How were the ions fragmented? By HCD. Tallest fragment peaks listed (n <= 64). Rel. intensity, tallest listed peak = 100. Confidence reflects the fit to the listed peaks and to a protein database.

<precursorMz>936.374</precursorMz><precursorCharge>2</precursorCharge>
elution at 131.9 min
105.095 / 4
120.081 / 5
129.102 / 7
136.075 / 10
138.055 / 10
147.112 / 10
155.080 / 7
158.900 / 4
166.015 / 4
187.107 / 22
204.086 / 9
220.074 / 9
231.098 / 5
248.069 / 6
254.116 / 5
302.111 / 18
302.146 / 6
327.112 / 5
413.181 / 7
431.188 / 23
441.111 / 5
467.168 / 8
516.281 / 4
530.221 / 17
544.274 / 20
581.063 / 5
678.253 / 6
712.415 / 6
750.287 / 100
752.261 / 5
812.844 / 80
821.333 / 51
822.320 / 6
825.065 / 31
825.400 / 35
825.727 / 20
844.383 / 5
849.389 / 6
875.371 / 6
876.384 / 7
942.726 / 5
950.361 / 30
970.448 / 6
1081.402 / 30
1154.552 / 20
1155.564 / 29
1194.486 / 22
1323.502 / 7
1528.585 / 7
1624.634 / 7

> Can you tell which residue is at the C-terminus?
K, that is, lysine.

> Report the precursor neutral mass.
Neutral mass: 1870.733 Da; formula: (m/z − 1.00728) × 2.

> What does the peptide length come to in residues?
16 residues.

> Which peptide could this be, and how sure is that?
- C[+57.0215]SPGFELMEAPGEC[+57.0215]C[+57.0215]K, 99%

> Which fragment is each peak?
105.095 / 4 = none
120.081 / 5 = imm. F
129.102 / 7 = y(1)-H2O
136.075 / 10 = none
138.055 / 10 = none
147.112 / 10 = y(1)
155.080 / 7 = int PG
158.900 / 4 = none
166.015 / 4 = none
187.107 / 22 = none
204.086 / 9 = none
220.074 / 9 = a(2)
231.098 / 5 = none
248.069 / 6 = b(2)
254.116 / 5 = none
302.111 / 18 = none
302.146 / 6 = int PGF
327.112 / 5 = b(3)-H2O
413.181 / 7 = none
431.188 / 23 = int PGFE
441.111 / 5 = none
467.168 / 8 = y(3)
516.281 / 4 = none
530.221 / 17 = none
544.274 / 20 = int PGFEL
581.063 / 5 = none
678.253 / 6 = b(6)
712.415 / 6 = none
750.287 / 100 = y(6)
752.261 / 5 = none
812.844 / 80 = y(14) 2+
821.333 / 51 = y(7)
822.320 / 6 = none
825.065 / 31 = none
825.400 / 35 = none
825.727 / 20 = none
844.383 / 5 = none
849.389 / 6 = none
875.371 / 6 = none
876.384 / 7 = none
942.726 / 5 = none
950.361 / 30 = y(8)
970.448 / 6 = none
1081.402 / 30 = y(9)
1154.552 / 20 = none
1155.564 / 29 = none
1194.486 / 22 = y(10)
1323.502 / 7 = none
1528.585 / 7 = none
1624.634 / 7 = none

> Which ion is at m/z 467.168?
That peak, m/z 467.168, is y(3): the last 3 residues (CCK), charge 1+.

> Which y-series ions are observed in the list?
y1, y3, y6, y7, y8, y9, y10 and y14.

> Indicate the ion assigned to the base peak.
Identity of m/z 750.287: y(6) - the last 6 residues (PGECCK), charge 1+.